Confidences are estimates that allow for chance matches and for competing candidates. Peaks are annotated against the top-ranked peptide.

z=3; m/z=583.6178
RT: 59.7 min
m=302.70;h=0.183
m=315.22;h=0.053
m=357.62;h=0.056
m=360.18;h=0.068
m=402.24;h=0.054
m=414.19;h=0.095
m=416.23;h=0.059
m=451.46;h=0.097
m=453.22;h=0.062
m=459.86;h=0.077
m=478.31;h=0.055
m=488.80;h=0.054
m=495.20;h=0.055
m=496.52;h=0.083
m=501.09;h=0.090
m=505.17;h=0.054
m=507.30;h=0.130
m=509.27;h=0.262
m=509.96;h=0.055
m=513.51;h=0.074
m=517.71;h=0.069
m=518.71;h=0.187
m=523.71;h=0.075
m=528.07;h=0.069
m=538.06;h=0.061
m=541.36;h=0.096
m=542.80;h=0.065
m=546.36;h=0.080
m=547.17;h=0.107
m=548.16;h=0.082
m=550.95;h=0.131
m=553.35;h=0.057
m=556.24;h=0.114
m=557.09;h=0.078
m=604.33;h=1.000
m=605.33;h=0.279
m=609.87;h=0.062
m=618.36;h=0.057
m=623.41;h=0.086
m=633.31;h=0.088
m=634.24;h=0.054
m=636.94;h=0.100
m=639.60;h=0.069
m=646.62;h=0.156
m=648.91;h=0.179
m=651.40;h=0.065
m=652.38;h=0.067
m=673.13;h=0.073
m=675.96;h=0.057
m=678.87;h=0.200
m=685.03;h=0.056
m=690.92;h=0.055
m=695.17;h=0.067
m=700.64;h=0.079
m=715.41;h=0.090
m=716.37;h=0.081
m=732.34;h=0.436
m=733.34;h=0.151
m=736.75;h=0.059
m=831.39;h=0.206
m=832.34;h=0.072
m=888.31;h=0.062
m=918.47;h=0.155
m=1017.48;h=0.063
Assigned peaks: y4 360.18; y5 +F 507.30; y6 +P 604.33; y6^2 302.70; y9 +GEQ 918.47; y9^2 459.86; b4 505.17; b6 +GA 633.31; b8 +VV 831.39; b8^2 416.23; y10^2 or b10^2 509.27; y7 or b7 732.34; y6 isotope 605.33; b8 isotope 832.34
Ranking:
1. DKC(+57.02)TGAVVGEQPFGGAR (0.99)
Modifications: carbamidomethylation on C3
Theoretical neutral mass: 1747.8312 Da
Share of listed intensity explained: 43%
Backbone bonds with an ion: 6 of 16
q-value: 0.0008
Species: Schizosaccharomyces pombe
Peptide ends: one end was not made by the enzyme

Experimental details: Organism: Schizosaccharomyces pombe OY26. Conditions of this sample: strain: oy26; material: whole cell lysate; extract: in-gel digest with AspN. Peptides were produced with Asp-N as the protease. Instrument = LTQ Orbitrap Elite; fragmentation = CID. Low-resolution MS/MS; allow 0.5 m/z on fragment masses.